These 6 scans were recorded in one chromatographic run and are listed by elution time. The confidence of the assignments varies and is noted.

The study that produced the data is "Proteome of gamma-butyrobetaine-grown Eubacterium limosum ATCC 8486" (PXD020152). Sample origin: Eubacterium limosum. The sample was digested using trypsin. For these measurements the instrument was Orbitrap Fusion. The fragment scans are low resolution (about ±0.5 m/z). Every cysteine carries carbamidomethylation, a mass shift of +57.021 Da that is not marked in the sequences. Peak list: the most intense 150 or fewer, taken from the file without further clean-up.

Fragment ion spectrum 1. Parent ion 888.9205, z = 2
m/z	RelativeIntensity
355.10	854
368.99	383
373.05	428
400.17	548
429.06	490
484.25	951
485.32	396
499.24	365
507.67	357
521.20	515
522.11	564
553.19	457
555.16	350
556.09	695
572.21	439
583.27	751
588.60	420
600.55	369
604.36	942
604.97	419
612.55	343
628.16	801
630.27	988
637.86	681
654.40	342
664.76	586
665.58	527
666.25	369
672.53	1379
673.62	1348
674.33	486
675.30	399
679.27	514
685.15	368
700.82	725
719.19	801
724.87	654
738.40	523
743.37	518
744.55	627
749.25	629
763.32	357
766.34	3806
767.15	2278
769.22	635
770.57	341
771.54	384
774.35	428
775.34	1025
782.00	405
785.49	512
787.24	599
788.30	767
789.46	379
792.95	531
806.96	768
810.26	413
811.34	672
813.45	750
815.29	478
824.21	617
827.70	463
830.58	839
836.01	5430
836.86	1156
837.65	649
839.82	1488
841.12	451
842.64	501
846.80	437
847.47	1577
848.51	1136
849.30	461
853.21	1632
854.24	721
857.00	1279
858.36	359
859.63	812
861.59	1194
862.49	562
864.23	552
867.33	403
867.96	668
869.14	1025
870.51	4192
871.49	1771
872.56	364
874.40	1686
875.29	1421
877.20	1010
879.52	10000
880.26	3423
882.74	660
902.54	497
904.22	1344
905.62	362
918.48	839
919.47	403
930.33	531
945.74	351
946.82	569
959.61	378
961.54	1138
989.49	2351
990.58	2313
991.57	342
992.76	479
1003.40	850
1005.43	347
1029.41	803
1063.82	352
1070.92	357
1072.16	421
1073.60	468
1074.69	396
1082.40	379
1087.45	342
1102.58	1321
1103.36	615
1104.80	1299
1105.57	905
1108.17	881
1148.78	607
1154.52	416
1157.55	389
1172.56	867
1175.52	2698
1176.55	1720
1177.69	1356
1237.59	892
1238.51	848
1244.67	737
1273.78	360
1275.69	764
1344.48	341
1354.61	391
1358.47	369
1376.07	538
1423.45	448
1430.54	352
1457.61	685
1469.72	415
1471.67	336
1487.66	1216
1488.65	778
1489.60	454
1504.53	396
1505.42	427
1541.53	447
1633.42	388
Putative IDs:
#1 EDGEAVADAAKDTVDAAK at M+1 | secure
Bonds covered: 9 of 17
Neutral mass: 1775.826 Da (M+1 peak)
Assignments:
| m/z | ion |
|---|---|
| 484.25 | b5-H2O |
| 583.27 | b6-H2O |
| 604.36 | y6 |
| 654.40 | b7-H2O |
| 672.53 | b7 |
| 719.19 | y7 |
| 766.34 | y16 2+ |
| 769.22 | b8-H2O |
| 787.24 | b8 |
| 847.47 | y8 |
| 858.36 | b9 |
| 879.52 | p-H2O 2+ |
| 880.26 | p-NH3 2+ |
| 918.48 | y9 |
| 919.47 | y9 isotope |
| 989.49 | y10 |
| 1104.80 | y11 |
| 1154.52 | b12-H2O |
| 1157.55 | y12-H2O |
| 1172.56 | b12 |
| 1175.52 | y12 |
| 1176.55 | y12 isotope |
| 1354.61 | b14-H2O |
| 1469.72 | b15-H2O |
| 1487.66 | b15 |
| 1488.65 | b15 isotope |

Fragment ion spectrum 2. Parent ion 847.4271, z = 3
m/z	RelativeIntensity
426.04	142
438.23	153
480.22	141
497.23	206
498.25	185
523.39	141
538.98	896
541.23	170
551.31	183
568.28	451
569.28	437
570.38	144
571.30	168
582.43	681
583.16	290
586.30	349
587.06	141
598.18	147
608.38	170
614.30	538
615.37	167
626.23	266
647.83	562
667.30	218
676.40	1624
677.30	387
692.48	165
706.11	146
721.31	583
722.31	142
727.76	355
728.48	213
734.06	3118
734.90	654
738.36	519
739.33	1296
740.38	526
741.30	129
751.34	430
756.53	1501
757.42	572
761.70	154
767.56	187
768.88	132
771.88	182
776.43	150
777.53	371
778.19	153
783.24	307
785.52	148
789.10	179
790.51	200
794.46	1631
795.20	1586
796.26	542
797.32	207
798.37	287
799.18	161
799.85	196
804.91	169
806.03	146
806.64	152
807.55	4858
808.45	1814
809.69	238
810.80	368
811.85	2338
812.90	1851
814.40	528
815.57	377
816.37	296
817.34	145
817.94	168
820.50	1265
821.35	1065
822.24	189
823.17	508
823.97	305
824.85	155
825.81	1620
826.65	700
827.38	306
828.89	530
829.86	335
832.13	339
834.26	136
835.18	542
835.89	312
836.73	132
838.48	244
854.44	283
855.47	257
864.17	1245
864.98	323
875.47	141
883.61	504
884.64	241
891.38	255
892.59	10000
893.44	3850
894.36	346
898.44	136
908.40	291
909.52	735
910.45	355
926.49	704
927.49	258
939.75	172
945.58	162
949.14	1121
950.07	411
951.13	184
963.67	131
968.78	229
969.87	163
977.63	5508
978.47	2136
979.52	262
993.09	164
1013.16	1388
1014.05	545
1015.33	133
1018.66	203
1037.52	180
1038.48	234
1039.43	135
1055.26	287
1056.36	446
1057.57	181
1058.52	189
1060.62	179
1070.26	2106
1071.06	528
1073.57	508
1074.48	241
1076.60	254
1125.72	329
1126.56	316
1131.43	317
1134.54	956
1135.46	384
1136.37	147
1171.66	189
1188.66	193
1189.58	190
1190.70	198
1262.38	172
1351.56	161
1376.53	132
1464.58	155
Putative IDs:
#1 ASIENAGIGIFN[Deamidated]GMSPEVHPTALGR at M+1 | probable
Bonds covered: 14 of 24
Neutral mass: 2539.259 Da (M+1 peak)
Assignments:
| m/z | ion |
|---|---|
| 497.23 | b5-H2O |
| 538.98 | y10 2+ or y15 3+ |
| 568.28 | b6-H2O |
| 586.30 | b6 |
| 647.83 | y12 2+ |
| 676.40 | y13 2+ |
| 734.06 | y14 2+ |
| 738.36 | b8-H2O |
| 739.33 | b8-NH3 |
| 740.38 | b8-NH3 isotope |
| 751.34 | y7 |
| 756.53 | b8 |
| 757.42 | b8 isotope |
| 794.46 | y23 3+ |
| 807.55 | y15 2+ |
| 864.17 | y16 2+ |
| 892.59 | y17 2+ |
| 926.49 | b10 |
| 927.49 | b10 isotope |
| 949.14 | y18 2+ |
| 977.63 | y19 2+ |
| 1013.16 | y20 2+ |
| 1070.26 | y21 2+ |
| 1073.57 | b11 |
| 1074.48 | b11 isotope |
| 1076.60 | y10 |
| 1134.54 | y22 2+ |

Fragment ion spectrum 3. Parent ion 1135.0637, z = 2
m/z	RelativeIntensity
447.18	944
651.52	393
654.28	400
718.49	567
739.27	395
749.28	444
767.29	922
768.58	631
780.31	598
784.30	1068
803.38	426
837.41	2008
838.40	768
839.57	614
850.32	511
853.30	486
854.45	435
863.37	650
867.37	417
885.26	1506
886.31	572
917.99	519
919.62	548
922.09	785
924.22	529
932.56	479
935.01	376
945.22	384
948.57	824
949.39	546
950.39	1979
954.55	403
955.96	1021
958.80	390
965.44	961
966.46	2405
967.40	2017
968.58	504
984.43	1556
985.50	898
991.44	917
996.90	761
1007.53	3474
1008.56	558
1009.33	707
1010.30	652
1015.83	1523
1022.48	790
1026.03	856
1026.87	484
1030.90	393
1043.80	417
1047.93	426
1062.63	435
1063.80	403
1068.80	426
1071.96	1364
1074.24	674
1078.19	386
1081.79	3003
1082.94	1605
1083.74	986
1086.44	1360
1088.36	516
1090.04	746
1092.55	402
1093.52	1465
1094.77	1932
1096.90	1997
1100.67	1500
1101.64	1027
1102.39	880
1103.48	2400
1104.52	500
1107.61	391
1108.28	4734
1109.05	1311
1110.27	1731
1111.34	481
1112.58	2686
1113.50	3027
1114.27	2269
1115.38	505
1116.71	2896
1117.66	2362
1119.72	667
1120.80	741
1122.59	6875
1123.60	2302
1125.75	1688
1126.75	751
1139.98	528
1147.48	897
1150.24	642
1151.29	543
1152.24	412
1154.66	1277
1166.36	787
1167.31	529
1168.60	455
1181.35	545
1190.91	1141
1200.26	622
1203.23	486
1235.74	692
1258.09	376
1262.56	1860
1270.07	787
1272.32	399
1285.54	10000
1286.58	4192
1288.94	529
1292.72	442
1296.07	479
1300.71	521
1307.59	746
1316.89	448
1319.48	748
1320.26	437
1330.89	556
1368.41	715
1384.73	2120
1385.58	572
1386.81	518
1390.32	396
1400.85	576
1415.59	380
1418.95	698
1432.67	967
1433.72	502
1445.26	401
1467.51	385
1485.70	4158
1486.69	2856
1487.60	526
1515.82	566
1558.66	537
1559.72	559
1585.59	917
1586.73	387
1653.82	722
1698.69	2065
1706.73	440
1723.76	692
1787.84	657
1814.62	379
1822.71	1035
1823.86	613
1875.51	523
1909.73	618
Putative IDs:
#1 LNDLDNVTVYN[Deamidated]GLGSFVSANR | secure
Precursor error: +4.7 ppm
Bonds covered: 11 of 20
Neutral mass: 2268.113 Da
Assignments:
| m/z | ion |
|---|---|
| 447.18 | y4 |
| 767.29 | b7-NH3 |
| 780.31 | y7 |
| 784.30 | b7 |
| 837.41 | y8 |
| 838.40 | y8 isotope |
| 867.37 | b8-H2O |
| 885.26 | b8 |
| 886.31 | b8 isotope |
| 932.56 | y9-H2O |
| 950.39 | y9 |
| 966.46 | b9-H2O |
| 984.43 | b9 |
| 985.50 | b9 isotope |
| 1007.53 | y10 |
| 1008.56 | y10 isotope |
| 1122.59 | y11 |
| 1123.60 | y11 isotope |
| 1147.48 | b10 |
| 1262.56 | b11 |
| 1285.54 | y12 |
| 1286.58 | y12 isotope |
| 1319.48 | b12 |
| 1384.73 | y13 |
| 1385.58 | y13 isotope |
| 1415.59 | b13-NH3 |
| 1432.67 | b13 |
| 1433.72 | b13 isotope |
| 1485.70 | y14 |
| 1486.69 | y14 isotope |
| 1558.66 | b15-H2O |
| 1559.72 | b15-NH3 |
| 1698.69 | y16 |
| 1706.73 | b16-NH3 |
| 1723.76 | b16 |
| 1822.71 | b17 |
| 1823.86 | b17 isotope |

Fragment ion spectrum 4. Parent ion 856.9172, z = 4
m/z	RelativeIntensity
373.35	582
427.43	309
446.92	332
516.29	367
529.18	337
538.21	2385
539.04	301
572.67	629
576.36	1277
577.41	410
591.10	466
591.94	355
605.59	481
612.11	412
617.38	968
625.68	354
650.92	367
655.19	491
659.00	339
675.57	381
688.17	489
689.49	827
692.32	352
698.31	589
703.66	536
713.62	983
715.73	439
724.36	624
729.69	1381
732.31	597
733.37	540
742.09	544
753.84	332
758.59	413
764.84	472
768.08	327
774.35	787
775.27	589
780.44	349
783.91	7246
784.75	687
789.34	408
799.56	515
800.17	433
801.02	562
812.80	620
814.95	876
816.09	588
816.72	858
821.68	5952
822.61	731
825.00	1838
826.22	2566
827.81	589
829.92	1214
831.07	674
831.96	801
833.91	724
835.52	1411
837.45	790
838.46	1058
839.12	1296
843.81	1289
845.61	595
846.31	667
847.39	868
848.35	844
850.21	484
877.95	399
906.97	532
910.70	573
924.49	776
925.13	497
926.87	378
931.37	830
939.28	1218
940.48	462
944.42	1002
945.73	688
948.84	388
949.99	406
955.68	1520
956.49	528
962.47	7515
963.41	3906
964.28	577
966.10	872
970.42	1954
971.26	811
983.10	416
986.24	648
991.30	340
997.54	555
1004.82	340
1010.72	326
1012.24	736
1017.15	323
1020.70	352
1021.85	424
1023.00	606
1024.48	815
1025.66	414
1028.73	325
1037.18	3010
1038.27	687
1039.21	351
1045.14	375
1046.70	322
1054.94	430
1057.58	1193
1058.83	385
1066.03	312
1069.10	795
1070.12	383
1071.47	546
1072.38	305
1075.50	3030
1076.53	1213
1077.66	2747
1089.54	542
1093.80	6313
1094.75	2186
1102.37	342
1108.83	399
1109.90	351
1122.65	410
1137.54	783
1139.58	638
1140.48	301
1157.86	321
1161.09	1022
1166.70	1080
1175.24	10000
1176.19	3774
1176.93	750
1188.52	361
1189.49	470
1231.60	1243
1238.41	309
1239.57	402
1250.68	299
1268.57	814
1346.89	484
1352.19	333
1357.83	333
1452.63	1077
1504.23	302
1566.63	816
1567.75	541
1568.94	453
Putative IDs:
#1 FAGYDGIIFENQSDRPVYLYIN[Deamidated]DDTVELR at M+1 | favoured
Neutral mass: 3423.640 Da (M+1 peak)
Assignments:
| m/z | ion |
|---|---|
| 516.29 | y4 |
| 538.21 | y9 2+ |
| 617.38 | y5 |
| 724.36 | b7 |
| 732.31 | y6 |
| 837.45 | b8 |
| 847.39 | y7 |
| 944.42 | y8-H2O |
| 955.68 | b17 2+ |
| 962.47 | y8 |
| 963.41 | y8 isotope |
| 1037.18 | b18 2+ |
| 1057.58 | y9-H2O |
| 1075.50 | y9 |
| 1076.53 | y9 isotope |
| 1093.80 | b19 2+ |
| 1175.24 | b20 2+ |
| 1231.60 | b21 2+ |

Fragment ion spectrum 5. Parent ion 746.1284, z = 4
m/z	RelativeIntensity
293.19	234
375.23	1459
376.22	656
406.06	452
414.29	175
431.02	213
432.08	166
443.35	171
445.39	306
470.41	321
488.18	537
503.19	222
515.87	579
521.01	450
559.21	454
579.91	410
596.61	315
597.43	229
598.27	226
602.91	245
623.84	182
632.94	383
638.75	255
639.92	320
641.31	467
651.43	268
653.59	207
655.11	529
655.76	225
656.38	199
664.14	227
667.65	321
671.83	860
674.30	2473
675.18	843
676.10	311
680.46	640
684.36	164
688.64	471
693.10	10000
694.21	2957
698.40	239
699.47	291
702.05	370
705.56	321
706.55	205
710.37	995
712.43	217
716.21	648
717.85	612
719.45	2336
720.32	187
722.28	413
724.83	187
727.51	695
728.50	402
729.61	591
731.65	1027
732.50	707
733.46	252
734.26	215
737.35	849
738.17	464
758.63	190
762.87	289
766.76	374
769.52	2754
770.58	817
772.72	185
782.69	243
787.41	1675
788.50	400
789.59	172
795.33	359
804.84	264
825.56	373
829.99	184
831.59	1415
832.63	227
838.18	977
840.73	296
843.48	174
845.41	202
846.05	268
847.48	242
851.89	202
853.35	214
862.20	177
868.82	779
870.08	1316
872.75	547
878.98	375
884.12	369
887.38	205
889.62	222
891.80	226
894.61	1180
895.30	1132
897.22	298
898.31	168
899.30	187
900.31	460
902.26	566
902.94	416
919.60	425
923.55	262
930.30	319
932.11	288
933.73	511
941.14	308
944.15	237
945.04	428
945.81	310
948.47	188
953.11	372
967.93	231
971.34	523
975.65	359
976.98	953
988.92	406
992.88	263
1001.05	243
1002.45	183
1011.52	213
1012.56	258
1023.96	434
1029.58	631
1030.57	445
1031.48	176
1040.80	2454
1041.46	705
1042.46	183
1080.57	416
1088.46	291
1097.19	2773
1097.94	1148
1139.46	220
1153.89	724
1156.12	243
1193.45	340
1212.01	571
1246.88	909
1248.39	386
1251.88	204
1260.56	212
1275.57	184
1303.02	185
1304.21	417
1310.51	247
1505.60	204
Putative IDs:
#1 ANIFAERPSEDEISDIYELIDAIVEK at M+2 | probable
Bonds covered: 8 of 25
Neutral mass: 2980.484 Da (M+2 peak)
Assignments:
| m/z | ion |
|---|---|
| 375.23 | y3 |
| 488.18 | y4 |
| 559.21 | y5 |
| 674.30 | y6 |
| 675.18 | y6 isotope |
| 737.35 | b13 2+ |
| 769.52 | y7-H2O |
| 770.58 | y7-H2O isotope |
| 787.41 | y7 |
| 788.50 | y7 isotope |
| 838.18 | b15 2+ |
| 894.61 | b16 2+ or y23 3+ |
| 1029.58 | y9 |
| 1030.57 | y9 isotope |
| 1040.80 | b18 2+ or y18 2+ |
| 1097.19 | b19 2+ |
| 1246.88 | b22 2+ |

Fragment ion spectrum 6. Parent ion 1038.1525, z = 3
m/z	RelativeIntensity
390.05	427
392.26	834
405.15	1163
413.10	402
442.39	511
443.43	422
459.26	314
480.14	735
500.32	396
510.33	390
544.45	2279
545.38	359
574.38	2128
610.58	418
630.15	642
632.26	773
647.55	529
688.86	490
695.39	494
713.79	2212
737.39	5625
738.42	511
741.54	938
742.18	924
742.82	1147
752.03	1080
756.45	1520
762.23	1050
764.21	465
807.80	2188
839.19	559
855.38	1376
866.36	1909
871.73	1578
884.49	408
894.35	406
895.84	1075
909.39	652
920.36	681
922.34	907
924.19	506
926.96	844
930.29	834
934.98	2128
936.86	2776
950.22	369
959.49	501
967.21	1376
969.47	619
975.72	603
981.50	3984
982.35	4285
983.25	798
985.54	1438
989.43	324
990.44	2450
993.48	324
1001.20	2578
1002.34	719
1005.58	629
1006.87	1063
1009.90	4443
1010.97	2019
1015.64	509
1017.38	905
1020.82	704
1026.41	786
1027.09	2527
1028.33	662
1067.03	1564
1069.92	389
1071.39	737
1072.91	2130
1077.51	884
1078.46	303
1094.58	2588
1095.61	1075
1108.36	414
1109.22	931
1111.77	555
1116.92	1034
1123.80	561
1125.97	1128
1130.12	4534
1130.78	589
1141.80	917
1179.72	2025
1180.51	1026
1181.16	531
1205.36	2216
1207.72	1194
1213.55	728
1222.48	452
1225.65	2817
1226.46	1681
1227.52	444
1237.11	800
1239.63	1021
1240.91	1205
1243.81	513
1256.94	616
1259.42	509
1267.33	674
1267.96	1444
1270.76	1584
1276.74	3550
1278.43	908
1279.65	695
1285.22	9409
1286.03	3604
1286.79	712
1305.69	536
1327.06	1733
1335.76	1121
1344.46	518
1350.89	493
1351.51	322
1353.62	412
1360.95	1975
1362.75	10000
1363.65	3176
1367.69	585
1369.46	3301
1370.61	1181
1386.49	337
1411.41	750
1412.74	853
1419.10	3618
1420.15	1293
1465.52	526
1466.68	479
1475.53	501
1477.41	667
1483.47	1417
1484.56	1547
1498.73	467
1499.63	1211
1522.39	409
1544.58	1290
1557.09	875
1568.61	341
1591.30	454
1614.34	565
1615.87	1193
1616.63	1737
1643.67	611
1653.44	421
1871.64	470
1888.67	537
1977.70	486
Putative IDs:
#1 FDIPAPDVNTN[Deamidated]GQIMSWMIDEYNAITR | favoured
#2 FDIPAPDVNTNGQ[Deamidated]IMSWMIDEYNAITR | outside chance
#3 FDIPAPDVN[Deamidated]TNGQIMSWMIDEYNAITR | outside chance
The site of the modification is ambiguous.
Neutral mass: 3111.436 Da
Assignments for the first candidate:
| m/z | ion |
|---|---|
| 442.39 | y4-H2O |
| 544.45 | b5 |
| 545.38 | b5 isotope |
| 574.38 | y5 |
| 737.39 | y6 |
| 756.45 | b7 |
| 807.80 | b15 2+ |
| 855.38 | b8 |
| 866.36 | y7 |
| 926.96 | y15-H2O 2+ |
| 969.47 | b9 |
| 981.50 | y8 |
| 1001.20 | b18-H2O 2+ |
| 1009.90 | b18 2+ |
| 1072.91 | y18 2+ |
| 1077.51 | y9-NH3 |
| 1078.46 | y9-NH3 isotope |
| 1094.58 | y9 |
| 1095.61 | y9 isotope |
| 1225.65 | y10 |
| 1226.46 | y10 isotope |
| 1285.22 | y22 2+ |
| 1327.06 | b23 2+ |
| 1362.75 | b24 2+ |
| 1369.46 | y24 2+ |
| 1419.10 | b25 2+ |
| 1483.47 | y26 2+ |
| 1498.73 | y12 |